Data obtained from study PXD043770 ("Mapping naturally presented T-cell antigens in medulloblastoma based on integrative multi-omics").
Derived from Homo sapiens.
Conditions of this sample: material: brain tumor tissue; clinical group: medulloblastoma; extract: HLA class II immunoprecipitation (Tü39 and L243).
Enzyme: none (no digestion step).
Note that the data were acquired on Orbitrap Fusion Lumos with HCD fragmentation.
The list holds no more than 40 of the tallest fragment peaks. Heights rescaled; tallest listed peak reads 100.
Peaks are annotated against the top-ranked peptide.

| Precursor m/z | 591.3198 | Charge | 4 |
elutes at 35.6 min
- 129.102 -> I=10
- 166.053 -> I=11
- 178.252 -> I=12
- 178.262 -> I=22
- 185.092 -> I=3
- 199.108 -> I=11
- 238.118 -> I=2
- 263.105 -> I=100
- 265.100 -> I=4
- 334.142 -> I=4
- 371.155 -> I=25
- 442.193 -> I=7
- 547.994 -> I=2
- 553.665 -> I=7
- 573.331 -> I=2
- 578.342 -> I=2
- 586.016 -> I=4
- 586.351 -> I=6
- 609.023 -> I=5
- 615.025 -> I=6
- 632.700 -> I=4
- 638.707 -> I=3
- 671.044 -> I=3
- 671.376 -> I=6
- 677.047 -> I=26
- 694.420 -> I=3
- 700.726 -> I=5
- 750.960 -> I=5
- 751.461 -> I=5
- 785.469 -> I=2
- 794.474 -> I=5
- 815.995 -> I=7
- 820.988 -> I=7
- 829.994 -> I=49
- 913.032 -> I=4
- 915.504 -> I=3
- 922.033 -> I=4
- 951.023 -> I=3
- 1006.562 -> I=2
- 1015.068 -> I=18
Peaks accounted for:
* 263.105 = y2
* 829.994 = b17^2
* 677.047 = b21^3
* 371.155 = int PSAD
* 1015.068 = b21^2
* 166.053 = y1
* 199.108 = y2-CH4SO
* 442.193 = int PSADA
* 553.665 = b17^3
* 820.988 = b17-H2O^2
* 615.025 = b19^3
* 586.351 = b18^3 isotope
* 751.461 = b15^2 isotope
* 750.960 = b15^2
* 794.474 = b16^2
* 700.726 = b22^3
* 586.016 = b18^3
* 922.033 = b19^2
* 334.142 = y3
* 913.032 = b19-H2O^2
* 185.092 = int PS
* 694.420 = b14^2
* 638.707 = b20^3
* 1006.562 = b21-NH3^2
* 578.342 = b6
* 785.469 = b16-H2O^2
Call: KAGAHLQGGAKRVIISAPSADAPM[Oxidation] - fairly confident, 90%
Elemental formula: C101H172N32O31S; Calculated monoisotopic mass: 2361.2587 Da; Precursor error: -3.6 ppm; Matched intensity: 79%; Bonds covered: 11 of 23; Source protein: Glyceraldehyde-3-phosphate dehydrogenase (GAPDH, P04406); Location: 107-130; Precursor neutral mass: 2361.250 Da; Residues the ladder does not order: K1-L6, Q7-I14